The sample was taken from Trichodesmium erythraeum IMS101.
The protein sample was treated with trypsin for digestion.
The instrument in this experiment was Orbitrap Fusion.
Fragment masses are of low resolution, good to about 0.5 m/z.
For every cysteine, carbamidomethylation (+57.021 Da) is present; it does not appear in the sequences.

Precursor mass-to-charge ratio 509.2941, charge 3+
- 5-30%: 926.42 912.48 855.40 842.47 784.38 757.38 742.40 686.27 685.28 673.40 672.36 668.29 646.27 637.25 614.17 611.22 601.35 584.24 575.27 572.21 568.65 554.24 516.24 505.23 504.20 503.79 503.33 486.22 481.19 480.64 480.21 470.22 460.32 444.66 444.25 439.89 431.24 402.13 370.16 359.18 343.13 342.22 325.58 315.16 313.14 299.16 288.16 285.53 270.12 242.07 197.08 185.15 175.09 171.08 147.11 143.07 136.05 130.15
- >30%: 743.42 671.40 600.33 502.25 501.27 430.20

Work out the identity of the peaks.
y1+ 175.09 | y2+ 288.16 | y3+ 359.18 | y4+ 430.20 | y5+ 501.27 | y6+ 600.33 | y7+ 671.40 | y8+ 742.40 | y10+ 912.48 | b3+ 270.12 | b6+ 614.17 | b7+ 685.28 | b8+ 784.38 | b9+ 855.40 | b10+ 926.42 | b13++ 584.24 | b7-NH3+ 668.29 | b13-H2O++ 575.27 | a2+ 185.15 | a4+ 370.16 | y5+ iso1 502.25 | y7+ iso1 672.36

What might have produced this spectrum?
VIGQSEAVAAVAAAIR (99%)

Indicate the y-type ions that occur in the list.
y1, y2, y3, y4, y5, y6, y7, y8 and y10.